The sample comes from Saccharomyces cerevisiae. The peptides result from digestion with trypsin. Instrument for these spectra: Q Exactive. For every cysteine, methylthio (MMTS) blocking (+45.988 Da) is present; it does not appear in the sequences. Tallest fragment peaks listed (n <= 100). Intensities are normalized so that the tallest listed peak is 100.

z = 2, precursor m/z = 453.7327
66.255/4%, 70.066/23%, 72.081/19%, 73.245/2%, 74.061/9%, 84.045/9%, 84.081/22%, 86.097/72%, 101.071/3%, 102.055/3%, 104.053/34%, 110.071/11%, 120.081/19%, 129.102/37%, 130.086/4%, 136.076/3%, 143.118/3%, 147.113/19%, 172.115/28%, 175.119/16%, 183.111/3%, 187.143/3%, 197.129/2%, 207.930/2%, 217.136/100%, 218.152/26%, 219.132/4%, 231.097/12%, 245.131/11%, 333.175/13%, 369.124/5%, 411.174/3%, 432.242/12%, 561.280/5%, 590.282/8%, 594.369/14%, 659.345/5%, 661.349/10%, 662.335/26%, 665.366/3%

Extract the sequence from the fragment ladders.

For precursor m/z 453.7327 and charge 2+: neutral mass 905.451 Da.

y ions read from the C-terminal end; the starting point is water plus a proton (19.018):
y1 147.113: +128.095 = K
y2 218.152: +71.039 = A
y3 333.175: +115.023 = a mass that would fit D
y4 432.242: +99.067 = V
y5 561.280: +129.038 = E
y6 662.335: +101.055 = T
Subtracting the last y ion from MH+: 244.12 = a mass that would fit F + P, or L/I + M

From these steps alone: {244.12}TEV{115.023}AK.

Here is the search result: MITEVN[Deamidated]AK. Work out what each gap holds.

Gap 244.12 -> MI (244.125)
Gap 115.023 -> N[Deamidated] (115.027)
Whole peptide: calculated 905.453 Da, measured 905.451.

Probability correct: 95%
Peak annotations: 217.136 a2; 86.097 immonium L/I; 129.102 y1-H2O; 104.053 immonium M; 662.335 y6; 218.152 y2; 84.081 immonium K-NH3; 147.113 y1; 72.081 immonium V; 333.175 y3; 231.097 internal TE; 432.242 y4; 245.131 b2; 84.045 immonium E-H2O; 74.061 immonium T; 561.280 y5; 130.086 y1-NH3; 102.055 immonium E